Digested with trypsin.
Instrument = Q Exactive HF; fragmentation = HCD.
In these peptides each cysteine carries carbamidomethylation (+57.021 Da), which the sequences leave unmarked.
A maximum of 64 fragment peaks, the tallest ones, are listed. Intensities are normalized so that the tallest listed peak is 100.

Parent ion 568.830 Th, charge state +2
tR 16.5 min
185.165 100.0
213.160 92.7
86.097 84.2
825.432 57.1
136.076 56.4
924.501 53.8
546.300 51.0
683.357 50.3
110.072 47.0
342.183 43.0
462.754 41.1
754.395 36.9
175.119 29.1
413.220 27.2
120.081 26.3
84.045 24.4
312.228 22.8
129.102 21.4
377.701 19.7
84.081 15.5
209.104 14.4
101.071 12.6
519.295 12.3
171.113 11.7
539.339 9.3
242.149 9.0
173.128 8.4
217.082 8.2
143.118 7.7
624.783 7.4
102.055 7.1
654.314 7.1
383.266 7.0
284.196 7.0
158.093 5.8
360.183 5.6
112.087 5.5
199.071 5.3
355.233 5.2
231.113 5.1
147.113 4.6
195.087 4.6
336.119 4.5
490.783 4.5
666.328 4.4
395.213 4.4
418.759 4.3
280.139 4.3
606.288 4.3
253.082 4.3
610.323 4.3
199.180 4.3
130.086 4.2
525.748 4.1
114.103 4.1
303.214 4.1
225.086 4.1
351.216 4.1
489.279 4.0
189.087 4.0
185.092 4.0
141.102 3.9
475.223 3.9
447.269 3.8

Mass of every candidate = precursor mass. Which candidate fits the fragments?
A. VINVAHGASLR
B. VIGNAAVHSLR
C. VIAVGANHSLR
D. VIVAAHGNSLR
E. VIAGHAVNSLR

The answer is D.

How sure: 0.99
Explained peaks: imm(L/I) = 86.097, imm(H) = 110.072, imm(R-NH3) = 112.087, internal VA-CO = 143.118, y1-NH3 = 158.093, internal VA = 171.113, y1 = 175.119, a2 = 185.165, internal HG = 195.087, internal AH = 209.104, b2 = 213.160, internal VAA = 242.149, internal AAH = 280.139, internal IVA = 284.196, b3 = 312.228, y6++ = 342.183, internal IVAA = 355.233, y7++ = 377.701, b4 = 383.266, y8++ = 413.220, y9++ = 462.754, y4 = 489.279, y10++ = 519.295, y5 = 546.300, y6-NH3 = 666.328, y6 = 683.357, y7 = 754.395, y8 = 825.432, y9 = 924.501